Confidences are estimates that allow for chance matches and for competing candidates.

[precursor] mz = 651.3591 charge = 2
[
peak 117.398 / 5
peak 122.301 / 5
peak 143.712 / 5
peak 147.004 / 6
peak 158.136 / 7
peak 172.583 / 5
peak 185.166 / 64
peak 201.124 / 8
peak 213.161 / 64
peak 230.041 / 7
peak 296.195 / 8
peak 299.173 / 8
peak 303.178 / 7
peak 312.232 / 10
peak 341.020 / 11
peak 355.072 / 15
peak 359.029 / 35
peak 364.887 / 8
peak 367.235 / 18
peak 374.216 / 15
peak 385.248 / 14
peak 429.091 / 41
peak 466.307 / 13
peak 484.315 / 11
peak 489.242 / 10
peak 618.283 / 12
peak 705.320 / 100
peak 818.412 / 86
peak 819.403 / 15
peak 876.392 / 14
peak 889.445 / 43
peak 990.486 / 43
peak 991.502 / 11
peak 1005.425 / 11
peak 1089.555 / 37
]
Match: LVVTAISEDAQR
How sure: 0.99
Not ruled out: none
Formula: C55H96N16O20
Calculated mass: 1300.6987 Da
Precursor error: +3.8 ppm
Cleavages seen: 9 of 11
Source protein: Transmembrane protein 252 (TMEM252, Q8N6L7)
Observed mass: 1300.704 Da
Order not shown by the fragments: L1-V2, Q11-R12
Peak labels: [(303.178, "y_2"), (374.216, "y_3"), (489.242, "y_4"), (618.283, "y_5"), (705.320, "y_6"), (818.412, "y_7"), (889.445, "y_8"), (990.486, "y_9"), (1089.555, "y_10"), (213.161, "b_2"), (312.232, "b_3"), (484.315, "b_5"), (466.307, "b_5-H2O"), (185.166, "a_2"), (201.124, "int(VT)"), (385.248, "int(VTAI)")]

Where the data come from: Sampled organism(s): Homo sapiens. Fragmentation was carried out by HCD.